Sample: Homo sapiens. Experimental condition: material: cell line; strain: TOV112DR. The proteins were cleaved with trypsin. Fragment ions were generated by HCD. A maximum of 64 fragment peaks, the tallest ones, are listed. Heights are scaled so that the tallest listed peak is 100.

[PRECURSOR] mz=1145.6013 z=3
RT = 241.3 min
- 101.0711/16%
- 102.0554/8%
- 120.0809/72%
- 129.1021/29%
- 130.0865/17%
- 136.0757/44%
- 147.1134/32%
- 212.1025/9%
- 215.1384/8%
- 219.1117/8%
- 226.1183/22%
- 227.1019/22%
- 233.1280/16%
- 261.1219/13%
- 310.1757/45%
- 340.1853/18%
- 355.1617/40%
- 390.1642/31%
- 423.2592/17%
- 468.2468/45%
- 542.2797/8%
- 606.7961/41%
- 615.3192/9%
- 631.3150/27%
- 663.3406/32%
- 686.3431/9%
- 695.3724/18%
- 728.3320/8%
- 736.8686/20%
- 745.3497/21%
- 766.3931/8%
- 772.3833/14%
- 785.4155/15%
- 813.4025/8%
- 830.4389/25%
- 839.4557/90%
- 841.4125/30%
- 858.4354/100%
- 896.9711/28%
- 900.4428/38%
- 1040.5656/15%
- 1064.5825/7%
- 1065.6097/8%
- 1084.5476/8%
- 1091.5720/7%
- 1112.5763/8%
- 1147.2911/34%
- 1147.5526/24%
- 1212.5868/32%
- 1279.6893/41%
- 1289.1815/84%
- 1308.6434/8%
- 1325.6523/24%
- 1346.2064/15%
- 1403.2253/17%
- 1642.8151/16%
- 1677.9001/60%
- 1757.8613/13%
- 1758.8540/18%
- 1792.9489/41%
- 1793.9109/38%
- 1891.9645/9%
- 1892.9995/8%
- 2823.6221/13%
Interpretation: YPELQNLPQELFAVDPTTVSQGLKDEVLYK
Assignment confidence: 0.75
Alternatives: PYELQNLPQELFAVDPTTVSQGLKDEVLYK - 0.25
Precursor neutral mass: 3433.782 Da
Annotated peaks, assuming the first: 101.0711 = imm Q; 102.0554 = imm E; 120.0809 = imm F; 129.1021 = y1-H2O; 130.0865 = y1-NH3; 136.0757 = imm Y; 147.1134 = y1; 219.1117 = internal FA; 226.1183 = internal PQ; 227.1019 = internal PE; 233.1280 = a2; 261.1219 = b2; 310.1757 = y2; 340.1853 = internal PEL; 355.1617 = internal PQE; 390.1642 = b3; 423.2592 = y3; 468.2468 = internal PELQ; 631.3150 = b5; 695.3724 = internal PELQNL; 728.3320 = b6-NH3; 745.3497 = b6; 766.3931 = y6; 830.4389 = y15-H2O(2+); 839.4557 = y15(2+); 841.4125 = b7-NH3; 858.4354 = b7; 896.9711 = y16(2+); 1064.5825 = y9; 1212.5868 = b10; 1279.6893 = y11; 1289.1815 = y23(2+); 1308.6434 = b11-NH3; 1325.6523 = b11; 1642.8151 = b14; 1677.9001 = y15; 1757.8613 = b15; 1758.8540 = b15+i; 1792.9489 = y16; 1891.9645 = y17